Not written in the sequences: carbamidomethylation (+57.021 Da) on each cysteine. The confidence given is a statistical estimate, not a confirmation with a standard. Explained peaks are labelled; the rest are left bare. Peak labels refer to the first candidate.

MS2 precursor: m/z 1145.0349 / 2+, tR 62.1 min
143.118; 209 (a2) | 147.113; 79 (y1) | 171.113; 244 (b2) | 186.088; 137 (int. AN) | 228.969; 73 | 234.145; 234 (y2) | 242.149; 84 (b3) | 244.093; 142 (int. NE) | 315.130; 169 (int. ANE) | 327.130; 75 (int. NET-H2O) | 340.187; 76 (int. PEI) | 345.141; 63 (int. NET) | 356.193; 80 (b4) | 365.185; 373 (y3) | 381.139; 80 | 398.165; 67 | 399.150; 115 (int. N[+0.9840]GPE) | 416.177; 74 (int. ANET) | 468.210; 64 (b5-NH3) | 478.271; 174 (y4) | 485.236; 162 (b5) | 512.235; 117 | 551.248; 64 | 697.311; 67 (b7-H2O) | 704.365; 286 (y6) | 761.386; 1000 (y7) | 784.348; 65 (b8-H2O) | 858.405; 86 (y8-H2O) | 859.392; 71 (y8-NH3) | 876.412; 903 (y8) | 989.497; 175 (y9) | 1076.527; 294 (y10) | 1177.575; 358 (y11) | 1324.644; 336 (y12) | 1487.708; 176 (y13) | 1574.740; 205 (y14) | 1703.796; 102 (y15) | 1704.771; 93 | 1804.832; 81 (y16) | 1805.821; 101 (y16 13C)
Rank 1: AVANETESYFTSIN[+0.9840]GPEIMSK
Conf.: almost certain
Monoisotopic mass: 2288.0518 Da; Precursor error: +1.5 ppm; Intensity explained: 93%; Bonds covered: 18 of 20; Measured neutral mass: 2288.055 Da; Residues the ladder does not order: A1-V2, P16-E17

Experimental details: Sample details: organism: Metallosphaera javensis; material: whole cells; treatment: none (host monoculture). Proteins were proteolysed with trypsin. The instrument was Orbitrap Exploris 480, and the fragmentation method was HCD.